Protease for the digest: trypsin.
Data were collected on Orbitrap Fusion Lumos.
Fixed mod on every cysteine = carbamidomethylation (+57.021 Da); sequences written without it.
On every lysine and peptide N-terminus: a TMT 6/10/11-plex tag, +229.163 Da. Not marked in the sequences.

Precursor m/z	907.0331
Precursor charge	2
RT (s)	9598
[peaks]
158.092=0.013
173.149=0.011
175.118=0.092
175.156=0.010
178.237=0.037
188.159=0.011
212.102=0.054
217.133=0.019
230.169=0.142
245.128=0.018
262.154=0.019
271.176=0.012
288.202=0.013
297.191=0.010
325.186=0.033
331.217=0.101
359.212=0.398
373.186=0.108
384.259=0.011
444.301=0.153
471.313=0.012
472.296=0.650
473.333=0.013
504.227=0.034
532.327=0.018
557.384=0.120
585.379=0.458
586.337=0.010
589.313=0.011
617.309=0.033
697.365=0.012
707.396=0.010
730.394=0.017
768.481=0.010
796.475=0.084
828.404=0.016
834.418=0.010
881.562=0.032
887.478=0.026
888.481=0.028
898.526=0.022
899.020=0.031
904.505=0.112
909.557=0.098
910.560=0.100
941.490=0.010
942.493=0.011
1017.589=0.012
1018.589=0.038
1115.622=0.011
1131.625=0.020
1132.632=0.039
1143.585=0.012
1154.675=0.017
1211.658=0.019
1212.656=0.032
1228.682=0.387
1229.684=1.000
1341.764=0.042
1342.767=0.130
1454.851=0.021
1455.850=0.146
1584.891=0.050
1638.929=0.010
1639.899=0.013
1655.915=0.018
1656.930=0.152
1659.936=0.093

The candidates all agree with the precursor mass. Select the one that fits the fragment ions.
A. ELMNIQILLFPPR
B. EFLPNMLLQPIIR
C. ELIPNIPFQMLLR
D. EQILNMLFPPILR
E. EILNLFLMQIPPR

Candidate C, ELIPNIPFQMLLR. Matched fragment ions of the b and y series: 6 for A, 5 for B, 14 for C, 5 for D and 8 for E.

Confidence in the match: 99%
Fragment assignments:
- 158.092: y1-NH3
- 175.118: y1
- 212.102: int. PN
- 217.133: int. PF-CO
- 230.169: intact tag
- 245.128: int. PF
- 271.176: y2-NH3
- 288.202: y2
- 325.186: int. IPN
- 331.217: a1
- 359.212: b1
- 373.186: int. PFQ
- 384.259: y3-NH3
- 444.301: a2
- 472.296: b2
- 504.227: int. PFQM
- 532.327: y4
- 557.384: a3
- 585.379: b3
- 617.309: int. PFQML
- 697.365: int. PNIPFQ
- 730.394: int. PFQMLL
- 768.481: a5
- 796.475: b5
- 881.562: a6
- 887.478: y7-NH3
- 888.481: y7-NH3 isotope
- 898.526: parent-NH3^2
- 899.020: parent-NH3^2 isotope
- 904.505: y7
- 909.557: b6
- 910.560: b6 isotope
- 1017.589: y8
- 1131.625: y9
- 1211.658: y10-NH3
- 1228.682: y10
- 1341.764: y11
- 1454.851: y12